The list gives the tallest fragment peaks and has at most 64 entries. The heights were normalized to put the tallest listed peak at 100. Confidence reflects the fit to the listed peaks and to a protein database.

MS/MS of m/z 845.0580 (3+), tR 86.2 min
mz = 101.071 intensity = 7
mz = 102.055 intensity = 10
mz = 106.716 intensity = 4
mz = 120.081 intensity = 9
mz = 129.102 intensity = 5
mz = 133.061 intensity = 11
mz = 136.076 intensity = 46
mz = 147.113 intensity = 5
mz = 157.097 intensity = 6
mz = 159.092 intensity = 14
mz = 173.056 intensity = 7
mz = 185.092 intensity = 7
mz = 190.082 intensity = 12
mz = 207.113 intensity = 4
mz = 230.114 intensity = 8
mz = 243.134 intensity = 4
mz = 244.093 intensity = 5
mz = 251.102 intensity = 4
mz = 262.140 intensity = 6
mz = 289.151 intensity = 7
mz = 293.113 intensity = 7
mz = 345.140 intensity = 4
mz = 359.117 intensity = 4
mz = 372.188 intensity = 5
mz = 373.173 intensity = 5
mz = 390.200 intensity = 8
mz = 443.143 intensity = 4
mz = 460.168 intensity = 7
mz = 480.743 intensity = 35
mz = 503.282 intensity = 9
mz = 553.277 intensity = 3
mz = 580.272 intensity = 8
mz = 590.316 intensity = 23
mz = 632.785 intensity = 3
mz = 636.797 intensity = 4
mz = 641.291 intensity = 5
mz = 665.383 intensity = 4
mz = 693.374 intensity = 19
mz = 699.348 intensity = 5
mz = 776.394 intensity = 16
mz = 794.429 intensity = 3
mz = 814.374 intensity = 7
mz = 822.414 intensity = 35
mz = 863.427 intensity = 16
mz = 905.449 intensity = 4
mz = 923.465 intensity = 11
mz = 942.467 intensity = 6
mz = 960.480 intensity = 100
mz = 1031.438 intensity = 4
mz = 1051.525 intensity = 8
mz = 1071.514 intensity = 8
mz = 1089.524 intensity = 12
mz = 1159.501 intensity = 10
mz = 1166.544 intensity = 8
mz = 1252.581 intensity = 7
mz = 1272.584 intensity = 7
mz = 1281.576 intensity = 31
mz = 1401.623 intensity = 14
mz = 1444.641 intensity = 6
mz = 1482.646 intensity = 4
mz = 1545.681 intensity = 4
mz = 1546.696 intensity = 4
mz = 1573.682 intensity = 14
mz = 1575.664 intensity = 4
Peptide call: FREFLETQDDYEPSWSLQDK, 99%
Mods: none
Molecular formula: C114H161N27O39
Explained intensity: 82%
Bond coverage: 15 of 19
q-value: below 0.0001
Protein match: ADP-ribosylation factor GTPase-activating protein 1 (Arfgap1, Q9EPJ9)
Measured neutral mass: 2532.152 Da
Residues the ladder does not order: F1-L5
Peak annotations: 147.113 is y1, 262.140 is y2, 390.200 is y3, 503.282 is y4, 590.316 is y5, 776.394 is y6, 863.427 is y7, 960.480 is y8, 480.743 is y8^2+, 1089.524 is y9, 1252.581 is y10, 1482.646 is y12, 693.374 is b5, 822.414 is b6, 923.465 is b7, 1051.525 is b8, 1166.544 is b9, 1281.576 is b10, 641.291 is b10^2+, 1444.641 is b11, 1573.682 is b12, 129.102 is y1-H2O, 372.188 is y3-H2O, 373.173 is y3-NH3, 942.467 is y8-H2O, 1071.514 is y9-H2O, 905.449 is b7-H2O, 632.785 is b10-NH3^2+, 1545.681 is a12, 157.097 is internal PS-CO, 185.092 is internal PS, 230.114 is internal TQ, 243.134 is internal LE, 244.093 is internal QD, 293.113 is internal YE, 345.140 is internal TQD, 460.168 is internal TQDD, 699.348 is internal PSWSLQ, 101.071 is Q immonium, 102.055 is E immonium, 120.081 is F immonium, 136.076 is Y immonium, 159.092 is W immonium, 1546.696 is a12 isotope

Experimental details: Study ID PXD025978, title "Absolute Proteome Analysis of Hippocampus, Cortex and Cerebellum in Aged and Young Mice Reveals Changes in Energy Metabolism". Species sampled: Mus musculus. Sample details: strain: C57BL/10J; extract: SDS lysate, MED FASP LysC and trypsin digest. Enzyme: trypsin. Recorded with HCD fragmentation (instrument: Q Exactive HF).